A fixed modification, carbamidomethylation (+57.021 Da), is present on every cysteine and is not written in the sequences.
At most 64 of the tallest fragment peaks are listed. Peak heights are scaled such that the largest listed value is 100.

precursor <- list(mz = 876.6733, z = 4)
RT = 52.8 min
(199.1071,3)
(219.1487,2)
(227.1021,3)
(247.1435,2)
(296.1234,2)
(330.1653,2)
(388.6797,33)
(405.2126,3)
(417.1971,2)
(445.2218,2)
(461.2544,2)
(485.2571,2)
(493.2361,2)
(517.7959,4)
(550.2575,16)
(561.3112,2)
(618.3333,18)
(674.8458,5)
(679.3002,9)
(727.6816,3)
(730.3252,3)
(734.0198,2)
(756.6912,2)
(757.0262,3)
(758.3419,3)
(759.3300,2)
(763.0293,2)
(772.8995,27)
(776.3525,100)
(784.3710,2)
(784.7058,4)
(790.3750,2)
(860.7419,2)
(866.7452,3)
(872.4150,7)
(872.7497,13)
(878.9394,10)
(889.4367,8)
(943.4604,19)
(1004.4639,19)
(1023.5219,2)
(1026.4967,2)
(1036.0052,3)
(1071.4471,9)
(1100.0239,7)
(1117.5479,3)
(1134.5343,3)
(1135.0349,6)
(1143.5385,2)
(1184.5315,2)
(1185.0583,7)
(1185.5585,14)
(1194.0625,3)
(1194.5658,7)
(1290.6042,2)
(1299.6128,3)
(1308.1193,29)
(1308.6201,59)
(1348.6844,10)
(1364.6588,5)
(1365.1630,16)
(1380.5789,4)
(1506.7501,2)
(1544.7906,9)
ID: RRGDVHSLLSNPPDPDEPSESTLDIPEGGSSSR
Confidence: 0.99
Modifications: none
Calculated mass: 3502.6560 Da
Mass error: +2.3 ppm
Explained intensity: 87%
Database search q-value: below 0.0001
Protein match: Ankyrin repeat and IBR domain-containing protein 1 (ANKIB1, Q9P2G1)
Order not fixed by the main ion series: R1-D4, V5-L8, P12-D14, P15-D16, P18-E20, G29-R33
Fragment ions:
mz,ion
776.3525,y8
1308.6201,b24(2+) iso1
388.6797,y8(2+)
1308.1193,b24(2+)
772.8995,b14(2+)
943.4604,b17(2+)
1004.4639,y10
618.3333,b11(2+)
1365.1630,b25(2+) iso1
550.2575,y6
1185.5585,b22-NH3(2+)
872.7497,b24(3+) iso1
878.9394,b16(2+)
679.3002,y7
1544.7906,b14
889.4367,y9
872.4150,b24(3+)
1194.5658,b22(2+) iso1
1185.0583,b22-H2O(2+)
1100.0239,b20(2+)
1135.0349,b21-NH3(2+)
1364.6588,b25(2+)
517.7959,b9(2+)
1117.5479,y11
1134.5343,b21-H2O(2+)
1194.0625,b22(2+)
227.1021,int EP
1299.6128,b24-NH3(2+)
199.1071,int EP-CO
758.3419,y8-H2O
1026.4967,b19-H2O(2+)
1143.5385,b21(2+)
445.2218,y9(2+)
561.3112,b10(2+)
461.2544,b8(2+)
759.3300,y8-NH3
493.2361,y5
330.1653,int TLD
417.1971,int STLD
485.2571,b4

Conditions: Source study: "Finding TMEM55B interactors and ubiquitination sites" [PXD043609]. Species sampled: Homo sapiens. The sample: strain: U2OS; material: cells; genotype: overexpression of TMEM55B-GFP; extract: GFP immunoprecipitation, gel bands. For digestion, trypsin was used. Instrument and fragmentation method: Orbitrap Fusion Lumos, HCD.